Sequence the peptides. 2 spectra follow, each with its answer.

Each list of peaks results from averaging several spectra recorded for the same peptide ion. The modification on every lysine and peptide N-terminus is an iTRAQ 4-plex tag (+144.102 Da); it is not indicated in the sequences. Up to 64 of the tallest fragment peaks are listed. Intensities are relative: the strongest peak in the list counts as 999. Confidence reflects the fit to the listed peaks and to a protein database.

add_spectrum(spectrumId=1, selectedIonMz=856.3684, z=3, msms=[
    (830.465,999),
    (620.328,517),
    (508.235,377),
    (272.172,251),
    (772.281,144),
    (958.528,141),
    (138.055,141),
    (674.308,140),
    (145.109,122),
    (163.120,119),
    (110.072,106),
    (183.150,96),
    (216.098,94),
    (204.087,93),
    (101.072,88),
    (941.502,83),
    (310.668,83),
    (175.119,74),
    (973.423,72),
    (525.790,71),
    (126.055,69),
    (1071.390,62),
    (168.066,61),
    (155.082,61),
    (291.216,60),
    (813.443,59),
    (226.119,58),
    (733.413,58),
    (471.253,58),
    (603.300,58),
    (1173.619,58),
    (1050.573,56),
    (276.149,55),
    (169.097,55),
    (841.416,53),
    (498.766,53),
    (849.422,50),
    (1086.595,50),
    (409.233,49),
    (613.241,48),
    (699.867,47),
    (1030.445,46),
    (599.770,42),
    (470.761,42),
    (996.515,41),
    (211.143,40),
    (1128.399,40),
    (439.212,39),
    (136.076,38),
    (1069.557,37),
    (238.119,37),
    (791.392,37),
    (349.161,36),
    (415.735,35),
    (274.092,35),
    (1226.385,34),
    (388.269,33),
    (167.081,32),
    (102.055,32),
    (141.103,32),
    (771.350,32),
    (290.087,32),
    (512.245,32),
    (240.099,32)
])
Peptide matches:
  MYS(+79.97)PS(+79.97)PSDGPASQQPLPNHPR (confidence 98%)
Modifications: phosphorylation on S3 and phosphorylation on S5; Formula: C101[13C]3H161N30[15N]O39P2S; Bonds covered: 14 of 20
Fragment ions: 101.072 -> Q immonium | 110.072 -> H immonium | 136.076 -> Y immonium | 141.103 -> PA-CO internal | 145.109 -> intact tag | 155.082 -> GP internal | 169.097 -> PA internal | 175.119 -> y1 | 183.150 -> PL-CO internal | 211.143 -> PL internal | 216.098 -> SQ internal | 226.119 -> QP internal | 272.172 -> y2 | 276.149 -> b1 | 310.668 -> y5++ | 349.161 -> PNH internal | 409.233 -> y3 | 415.735 -> y7++ | 439.212 -> b2 | 471.253 -> y8-NH3++ | 508.235 -> b3-H3PO4 | 512.245 -> PASQQ internal | 603.300 -> y5-NH3 | 620.328 -> y5 | 699.867 -> y13++ | 733.413 -> y6 | 772.281 -> b5-H3PO4 | 813.443 -> y7-NH3 | 830.465 -> y7 | 849.422 -> y16++ | 941.502 -> y8-NH3 | 958.528 -> y8 | 1069.557 -> y9-NH3 | 1071.390 -> b8-H3PO4 | 1086.595 -> y9 | 1173.619 -> y10 | 1226.385 -> b9

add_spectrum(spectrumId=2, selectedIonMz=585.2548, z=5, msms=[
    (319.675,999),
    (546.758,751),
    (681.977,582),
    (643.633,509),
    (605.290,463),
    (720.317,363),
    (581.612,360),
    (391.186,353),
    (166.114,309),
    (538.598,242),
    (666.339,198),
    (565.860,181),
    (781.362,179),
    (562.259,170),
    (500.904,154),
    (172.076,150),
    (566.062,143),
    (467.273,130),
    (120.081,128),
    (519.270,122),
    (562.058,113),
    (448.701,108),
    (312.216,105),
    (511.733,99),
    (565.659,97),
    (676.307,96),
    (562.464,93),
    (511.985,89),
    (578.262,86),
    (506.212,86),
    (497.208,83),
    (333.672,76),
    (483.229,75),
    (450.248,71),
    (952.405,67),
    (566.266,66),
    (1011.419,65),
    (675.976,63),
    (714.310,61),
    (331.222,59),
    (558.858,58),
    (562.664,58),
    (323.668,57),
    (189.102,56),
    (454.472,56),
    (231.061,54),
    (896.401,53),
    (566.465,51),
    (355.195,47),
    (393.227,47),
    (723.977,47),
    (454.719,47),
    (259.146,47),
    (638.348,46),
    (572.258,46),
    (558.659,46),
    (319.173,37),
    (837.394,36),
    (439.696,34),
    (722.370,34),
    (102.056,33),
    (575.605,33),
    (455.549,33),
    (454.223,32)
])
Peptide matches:
  FTGS(+79.97)FDDDAEIHRDPYGEEADRR (confidence 99%)
Modifications: phosphorylation on S4; Formula: C118[13C]3H177N35[15N]O47P; Bonds covered: 13 of 22
Fragment ions: 102.056 -> E immonium | 120.081 -> F immonium | 166.114 -> y2++ | 231.061 -> DD internal | 259.146 -> y4++ | 323.668 -> y5++ | 331.222 -> y2 | 393.227 -> b2 | 450.248 -> b3 | 500.904 -> y12+++ | 519.270 -> b4-H3PO4 | 538.598 -> y13+++ | 546.758 -> y9++ | 565.659 -> precursor-H3PO4^5 | 565.860 -> precursor-H3PO4^5 13C | 566.062 -> precursor-H3PO4^5 13C2 | 566.266 -> precursor-H3PO4^5 13C3 | 581.612 -> y14+++ | 605.290 -> y15+++ | 643.633 -> y16+++ | 666.339 -> b5-H3PO4 | 681.977 -> y17+++ | 720.317 -> y18+++ | 781.362 -> b6-H3PO4 | 1011.419 -> b8-H3PO4

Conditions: Species: Mus musculus. Fragmented using HCD.